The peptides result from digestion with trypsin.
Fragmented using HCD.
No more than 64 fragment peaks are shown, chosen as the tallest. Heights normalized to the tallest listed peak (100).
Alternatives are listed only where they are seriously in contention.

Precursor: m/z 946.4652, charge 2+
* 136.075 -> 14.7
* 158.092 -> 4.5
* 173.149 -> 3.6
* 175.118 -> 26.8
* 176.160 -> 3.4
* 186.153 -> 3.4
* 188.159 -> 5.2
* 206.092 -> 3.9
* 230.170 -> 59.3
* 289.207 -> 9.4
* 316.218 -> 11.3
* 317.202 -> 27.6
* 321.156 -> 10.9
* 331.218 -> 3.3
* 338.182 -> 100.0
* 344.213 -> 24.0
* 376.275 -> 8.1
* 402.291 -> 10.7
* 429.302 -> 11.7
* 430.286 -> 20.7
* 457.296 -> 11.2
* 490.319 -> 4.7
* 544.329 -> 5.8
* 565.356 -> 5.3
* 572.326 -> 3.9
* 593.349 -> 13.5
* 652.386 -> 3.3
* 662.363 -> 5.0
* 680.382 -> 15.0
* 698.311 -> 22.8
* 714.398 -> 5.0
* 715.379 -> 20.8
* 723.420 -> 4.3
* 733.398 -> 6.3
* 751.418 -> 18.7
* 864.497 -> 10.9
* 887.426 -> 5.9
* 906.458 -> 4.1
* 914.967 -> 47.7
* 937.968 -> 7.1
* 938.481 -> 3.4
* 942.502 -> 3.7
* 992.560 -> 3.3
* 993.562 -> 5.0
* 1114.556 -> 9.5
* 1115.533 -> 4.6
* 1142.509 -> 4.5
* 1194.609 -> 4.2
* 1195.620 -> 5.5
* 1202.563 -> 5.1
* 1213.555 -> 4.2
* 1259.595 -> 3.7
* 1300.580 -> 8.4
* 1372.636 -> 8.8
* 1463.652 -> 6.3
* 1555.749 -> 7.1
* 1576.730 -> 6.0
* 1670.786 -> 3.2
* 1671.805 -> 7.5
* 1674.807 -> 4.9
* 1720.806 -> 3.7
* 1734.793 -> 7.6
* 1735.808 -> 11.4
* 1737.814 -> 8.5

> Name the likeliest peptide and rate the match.
[TMT6plex]-SLYSAIQSDTSGDYR (prob. 0.99)

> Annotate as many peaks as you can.
ion	m/z
immonium Y	136.075
y1-NH3	158.092
y1	175.118
intact tag	230.170
a1	289.207
b1	317.202
y2-NH3	321.156
y2	338.182
a2	402.291
b2	430.286
a3	565.356
b3	593.349
a4	652.386
b4	680.382
y6	698.311
a5	723.420
b5	751.418
b6	864.497
b7	992.560
b9	1194.609
b9 isotope	1195.620

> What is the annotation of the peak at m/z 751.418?
You are looking at b5 at m/z 751.418, which corresponds to the first 5 residues (SLYSA), charge 1+.

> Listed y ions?
y1, y2 and y6.

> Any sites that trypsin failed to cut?
Missed sites: 0.